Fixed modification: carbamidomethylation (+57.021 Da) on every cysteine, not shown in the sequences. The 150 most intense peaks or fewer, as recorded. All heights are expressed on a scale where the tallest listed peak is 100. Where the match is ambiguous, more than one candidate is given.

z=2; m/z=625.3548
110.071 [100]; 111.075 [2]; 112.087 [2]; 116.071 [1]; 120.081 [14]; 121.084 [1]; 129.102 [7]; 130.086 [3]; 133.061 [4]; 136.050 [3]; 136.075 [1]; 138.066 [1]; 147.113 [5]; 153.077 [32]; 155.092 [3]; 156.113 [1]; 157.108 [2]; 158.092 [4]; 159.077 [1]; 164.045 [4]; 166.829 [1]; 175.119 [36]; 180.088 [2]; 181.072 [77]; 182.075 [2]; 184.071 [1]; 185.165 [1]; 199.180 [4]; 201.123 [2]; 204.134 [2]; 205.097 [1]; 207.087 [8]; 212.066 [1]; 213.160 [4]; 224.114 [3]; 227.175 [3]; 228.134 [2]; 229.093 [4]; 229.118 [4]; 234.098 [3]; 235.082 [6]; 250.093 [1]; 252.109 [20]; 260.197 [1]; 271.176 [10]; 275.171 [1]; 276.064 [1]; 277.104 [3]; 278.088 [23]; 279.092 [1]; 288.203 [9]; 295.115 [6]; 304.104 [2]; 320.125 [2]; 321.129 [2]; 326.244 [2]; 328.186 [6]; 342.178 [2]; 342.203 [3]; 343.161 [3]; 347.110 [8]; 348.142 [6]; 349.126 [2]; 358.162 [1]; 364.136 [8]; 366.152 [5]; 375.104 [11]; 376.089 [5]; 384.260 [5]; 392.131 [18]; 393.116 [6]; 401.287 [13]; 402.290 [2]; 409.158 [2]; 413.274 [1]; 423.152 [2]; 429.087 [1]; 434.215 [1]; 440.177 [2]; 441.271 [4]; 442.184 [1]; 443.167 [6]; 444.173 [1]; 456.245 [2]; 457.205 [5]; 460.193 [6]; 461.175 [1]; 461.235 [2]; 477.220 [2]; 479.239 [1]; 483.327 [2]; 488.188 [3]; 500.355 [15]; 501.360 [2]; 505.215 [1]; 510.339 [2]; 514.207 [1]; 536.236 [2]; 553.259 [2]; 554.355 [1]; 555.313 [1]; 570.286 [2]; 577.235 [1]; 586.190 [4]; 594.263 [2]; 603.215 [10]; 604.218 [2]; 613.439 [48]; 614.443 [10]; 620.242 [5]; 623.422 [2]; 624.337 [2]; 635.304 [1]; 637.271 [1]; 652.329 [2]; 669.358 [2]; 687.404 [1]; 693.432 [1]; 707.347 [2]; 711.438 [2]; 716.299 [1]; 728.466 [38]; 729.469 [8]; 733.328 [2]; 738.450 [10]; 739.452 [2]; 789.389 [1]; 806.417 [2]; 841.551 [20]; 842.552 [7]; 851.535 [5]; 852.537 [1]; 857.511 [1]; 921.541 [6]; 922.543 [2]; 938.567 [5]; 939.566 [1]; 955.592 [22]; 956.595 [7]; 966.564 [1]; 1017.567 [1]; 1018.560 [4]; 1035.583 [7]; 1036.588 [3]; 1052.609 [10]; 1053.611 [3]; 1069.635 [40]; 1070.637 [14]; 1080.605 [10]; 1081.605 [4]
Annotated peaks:
  175.119 y1 +R
  288.203 y2 +I
  401.287 y3 +I
  500.355 y4 +V
  613.439 y5 +L
  728.466 y6 +D
  841.551 y7 +L
  955.592 y8 +N
  1069.635 y9 +N
  181.072 b1 +[Carbamyl]-H
  295.115 b2 +N
  409.158 b3 +N
  637.271 b5 +LD
  157.108 y1-H2O
  158.092 y1-NH3
  271.176 y2-NH3
  384.260 y3-NH3
  483.327 y4-NH3
  711.438 y6-NH3
  938.567 y8-NH3
  1052.609 y9-NH3
  277.104 b2-H2O
  278.088 b2-NH3
  392.131 b3-NH3
  505.215 b4-NH3
  620.242 b5-NH3
  733.328 b6-NH3
  153.077 a1
  185.165 int. LV-CO
  199.180 int. II-CO
  201.123 int. LD-CO
  213.160 int. LV
  227.175 int. II
  228.134 int. NL
  229.093 int. NN
  229.118 int. LD
  326.244 int. LVI
  328.186 int. DLV
  342.178 int. NNL
  342.203 int. LDL
  343.161 int. NLD
  441.271 int. LDLV
  456.245 int. NLDL
  457.205 int. NNLD
  110.071 imm. H
  112.087 imm. R-NH3
  111.075 imm. H M+1
  182.075 b1 M+1
  279.092 b2-NH3 M+1
  402.290 y3 M+1
  501.360 y4 M+1
  614.443 y5 M+1
  729.469 y6 M+1
  842.552 y7 M+1
  939.566 y8-NH3 M+1
  956.595 y8 M+1
  1053.611 y9-NH3 M+1
  1070.637 y9 M+1
Best hit: [Carbamyl]-HNNLDLVIIR, probability 0.99
Elemental formula: C54H92N18O16
Theoretical neutral mass: 1248.6939 Da
Precursor mass error: +0.9 ppm
Cleavages seen: 9 of 9
From protein: Isocitrate dehydrogenase [NAD] subunit beta, mitochondrial (IDH3B, O43837)
Protein positions: 155-164
Taxon: Homo sapiens
Stretches of unproven order: none

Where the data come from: Species: Homo sapiens. Sample details: clinical group: histologically normal; time: adult; material: CD4+ T cells; extract: basic reversed-phase peptide fractionation; method: basic reversed-phase fractionation, LTQ Orbitrap Velos; fraction: 21. Digestion was done with trypsin. The spectra were recorded with HCD fragmentation.